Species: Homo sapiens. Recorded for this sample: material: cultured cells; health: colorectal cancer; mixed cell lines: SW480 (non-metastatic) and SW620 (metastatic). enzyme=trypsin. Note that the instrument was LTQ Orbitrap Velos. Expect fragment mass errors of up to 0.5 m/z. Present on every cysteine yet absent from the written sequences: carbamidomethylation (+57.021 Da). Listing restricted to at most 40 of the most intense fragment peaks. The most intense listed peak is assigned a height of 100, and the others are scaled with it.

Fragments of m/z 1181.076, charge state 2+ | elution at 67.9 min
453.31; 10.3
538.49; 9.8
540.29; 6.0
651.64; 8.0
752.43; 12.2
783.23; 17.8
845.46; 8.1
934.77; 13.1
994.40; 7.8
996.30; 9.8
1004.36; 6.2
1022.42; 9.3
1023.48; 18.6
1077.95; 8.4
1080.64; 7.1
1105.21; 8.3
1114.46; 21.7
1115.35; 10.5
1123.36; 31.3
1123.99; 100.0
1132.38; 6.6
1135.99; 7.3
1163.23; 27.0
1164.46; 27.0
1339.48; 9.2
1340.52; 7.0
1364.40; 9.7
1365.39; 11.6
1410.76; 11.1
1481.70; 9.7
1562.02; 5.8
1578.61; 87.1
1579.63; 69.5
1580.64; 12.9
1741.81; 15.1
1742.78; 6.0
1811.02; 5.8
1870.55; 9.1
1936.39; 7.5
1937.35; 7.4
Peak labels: 538.49: y4, 651.64: y5 +L, 752.43: y6 +T, 1410.76: y12, 1481.70: y13 +A, 1578.61: y14 +P, 1741.81: y15 +Y, 1123.99: y19²⁺, 783.23: b6, 1022.42: b9 +PAA, 1114.46: y19-H2O²⁺, 1004.36: b9-H2O, 1339.48: y11 or a12, 1579.63: y14 iso1, 1742.78: y15 iso1
Best match: DSKCEYPAACNALETLLIHR, 99%
Elemental formula: C100H161N29O33S2; Calculated mass: 2360.1253 Da; Bonds covered: 9 of 19; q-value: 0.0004; Source protein: Delta-1-pyrroline-5-carboxylate synthase (ALDH18A1, P54886); Location: 603-622; Taxon: Homo sapiens; Measured neutral mass: 2360.137 Da; Order not shown by the fragments: S2-E5, C10-E14, L17-R20